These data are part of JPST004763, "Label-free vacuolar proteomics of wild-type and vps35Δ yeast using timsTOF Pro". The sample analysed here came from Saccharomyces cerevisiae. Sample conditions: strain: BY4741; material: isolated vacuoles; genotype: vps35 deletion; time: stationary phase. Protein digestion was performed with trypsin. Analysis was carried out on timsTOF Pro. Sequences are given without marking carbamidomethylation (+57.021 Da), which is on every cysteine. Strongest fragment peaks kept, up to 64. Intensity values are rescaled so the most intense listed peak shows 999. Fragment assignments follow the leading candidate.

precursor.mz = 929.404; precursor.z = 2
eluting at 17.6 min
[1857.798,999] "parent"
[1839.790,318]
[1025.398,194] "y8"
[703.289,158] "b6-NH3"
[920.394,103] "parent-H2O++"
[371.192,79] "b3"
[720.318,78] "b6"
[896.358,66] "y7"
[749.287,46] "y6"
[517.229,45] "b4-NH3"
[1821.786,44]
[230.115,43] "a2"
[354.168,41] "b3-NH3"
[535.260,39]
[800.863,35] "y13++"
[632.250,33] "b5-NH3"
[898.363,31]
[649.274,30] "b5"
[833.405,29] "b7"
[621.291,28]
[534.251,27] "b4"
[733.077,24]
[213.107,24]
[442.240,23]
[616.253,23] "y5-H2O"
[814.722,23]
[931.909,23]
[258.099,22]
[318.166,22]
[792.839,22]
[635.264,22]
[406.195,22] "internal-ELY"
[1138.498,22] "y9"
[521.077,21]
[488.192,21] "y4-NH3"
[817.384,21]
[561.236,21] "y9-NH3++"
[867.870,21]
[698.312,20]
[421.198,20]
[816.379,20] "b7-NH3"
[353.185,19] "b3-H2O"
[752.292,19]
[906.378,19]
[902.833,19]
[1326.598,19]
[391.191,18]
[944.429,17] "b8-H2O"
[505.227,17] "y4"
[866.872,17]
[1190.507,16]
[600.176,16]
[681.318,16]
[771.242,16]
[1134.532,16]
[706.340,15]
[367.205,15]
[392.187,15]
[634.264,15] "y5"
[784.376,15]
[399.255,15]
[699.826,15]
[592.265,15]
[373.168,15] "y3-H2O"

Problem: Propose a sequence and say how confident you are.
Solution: QELYDAIEFDENEDK
Estimated probability: 99%
Not ruled out: nothing close

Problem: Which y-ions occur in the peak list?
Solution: y4, y5, y6, y7, y8, y9 and y13.

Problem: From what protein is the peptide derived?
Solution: Intermembrane lipid transfer protein VPS13 (VPS13, Q07878), residues 486 to 500.

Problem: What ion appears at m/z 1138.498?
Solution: That's y9 at m/z 1138.498, in other words the last 9 residues (IEFDENEDK), charge 1+.

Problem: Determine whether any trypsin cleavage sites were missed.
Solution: Count: 0.